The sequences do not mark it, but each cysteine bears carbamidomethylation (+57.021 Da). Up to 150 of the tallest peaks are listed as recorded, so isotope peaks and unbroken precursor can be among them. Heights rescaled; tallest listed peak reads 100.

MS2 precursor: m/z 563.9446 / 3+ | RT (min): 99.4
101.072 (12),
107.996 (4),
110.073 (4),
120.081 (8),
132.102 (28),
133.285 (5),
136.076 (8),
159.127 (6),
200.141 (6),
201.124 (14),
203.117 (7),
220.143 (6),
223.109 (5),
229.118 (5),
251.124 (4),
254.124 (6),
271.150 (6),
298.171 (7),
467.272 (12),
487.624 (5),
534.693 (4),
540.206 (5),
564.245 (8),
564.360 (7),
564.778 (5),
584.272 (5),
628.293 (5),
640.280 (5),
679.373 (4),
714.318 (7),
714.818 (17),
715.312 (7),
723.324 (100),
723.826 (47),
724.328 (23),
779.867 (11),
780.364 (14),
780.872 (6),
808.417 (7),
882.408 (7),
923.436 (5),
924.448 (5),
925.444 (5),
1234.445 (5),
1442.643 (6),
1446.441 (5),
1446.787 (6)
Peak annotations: 723.324 [b12 2+], 723.826 [b12 2+ iso1], 132.102 [y1], 724.328 [b12 2+ iso2], 714.818 [b12-NH3 2+], 201.124 [int(DL-CO)], 780.364 [b13 2+ iso1], 467.272 [b4], 101.072 [immonium Q], 779.867 [b13 2+], 136.076 [immonium Y], 714.318 [b12-H2O 2+], 298.171 [b5 2+], 808.417 [y6], 882.408 [b8], 254.124 [b2-NH3], 271.150 [b2], 780.872 [b13 2+ iso2], 923.436 [y7], 229.118 [int(DL)], 584.272 [b10 2+], 679.373 [y5]
First choice: NRPVQGDDERYDLL, 99%
Elemental formula: C71H112N22O26 | Calculated mass: 1688.8118 Da | Precursor error: +0.1 ppm | Matched intensity: 71% | Cleavages seen: 9 of 13 | Precursor neutral mass: 1688.812 Da | Cleavage: one end was not made by the enzyme

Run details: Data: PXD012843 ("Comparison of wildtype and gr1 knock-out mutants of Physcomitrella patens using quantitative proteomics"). The sample was obtained from Physcomitrium patens. 15N metabolic labelling of protonema, mill homogenisation, SDS extraction, FASP tryptic digestion; nanoLC C18 50 cm gradient on Q Exactive Plus, positive mode, top-12 HCD data-dependent acquisition. Protease: trypsin. MS2 fragmentation method: HCD.